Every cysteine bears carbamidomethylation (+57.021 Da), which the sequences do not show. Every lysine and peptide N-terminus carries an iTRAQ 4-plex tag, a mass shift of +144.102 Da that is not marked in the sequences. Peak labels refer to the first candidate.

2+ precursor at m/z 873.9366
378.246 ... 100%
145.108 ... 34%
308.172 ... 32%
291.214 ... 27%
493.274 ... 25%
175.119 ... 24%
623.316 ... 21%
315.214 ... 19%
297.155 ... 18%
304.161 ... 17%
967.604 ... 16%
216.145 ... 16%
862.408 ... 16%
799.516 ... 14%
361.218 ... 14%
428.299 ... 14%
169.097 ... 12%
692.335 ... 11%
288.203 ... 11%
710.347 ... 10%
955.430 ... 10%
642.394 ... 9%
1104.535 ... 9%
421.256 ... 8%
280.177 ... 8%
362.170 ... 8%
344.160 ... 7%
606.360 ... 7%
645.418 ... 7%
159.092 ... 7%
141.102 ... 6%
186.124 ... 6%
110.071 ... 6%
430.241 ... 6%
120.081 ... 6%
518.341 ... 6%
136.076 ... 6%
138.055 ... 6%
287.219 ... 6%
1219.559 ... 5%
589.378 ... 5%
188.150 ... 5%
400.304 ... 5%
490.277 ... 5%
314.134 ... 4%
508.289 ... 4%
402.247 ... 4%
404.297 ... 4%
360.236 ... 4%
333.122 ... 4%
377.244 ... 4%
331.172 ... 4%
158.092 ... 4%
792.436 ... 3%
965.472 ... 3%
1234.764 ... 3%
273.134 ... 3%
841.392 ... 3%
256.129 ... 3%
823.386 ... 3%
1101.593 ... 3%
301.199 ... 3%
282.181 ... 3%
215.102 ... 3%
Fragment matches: {"y1+ +K": 291.214, "y2+ +S": 378.246, "y3+ +N[Deamidated]": 493.274, "y4+ +L": 606.360, "y5+ +W": 792.436, "b1+ +Y": 308.172, "b2+ +I": 421.256, "b3+ +S": 508.289, "b4+ +D": 623.316, "b5+ +S": 710.347, "b6+ +M": 841.392, "b7+ +N": 955.430, "y2-H2O+": 360.236, "y2-NH3+": 361.218, "b3-H2O+": 490.277, "b5-H2O+": 692.335, "a1+": 280.177, "internal SMN": 333.122, "Y immonium": 136.076, "W immonium": 159.092, "intact tag": 145.108}
Likeliest peptide: YISDSMNWLN[Deamidated]SK
Match probability: 99%
Modified residues: deamidation on N10; Chemical formula: C72[13C]6H119N17[15N]2O24S; Calculated mass: 1745.8538 Da; Precursor mass error: +2.8 ppm; Matched intensity: 50%; Source protein: Heat shock 70 kDa protein 4L (Hspa4l, P48722); Position in protein: 740-751; Residues the ladder does not order: none

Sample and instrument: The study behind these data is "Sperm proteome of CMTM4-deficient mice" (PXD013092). Species: Mus musculus. Digestion: trypsin. What were the spectra measured on? Q Exactive.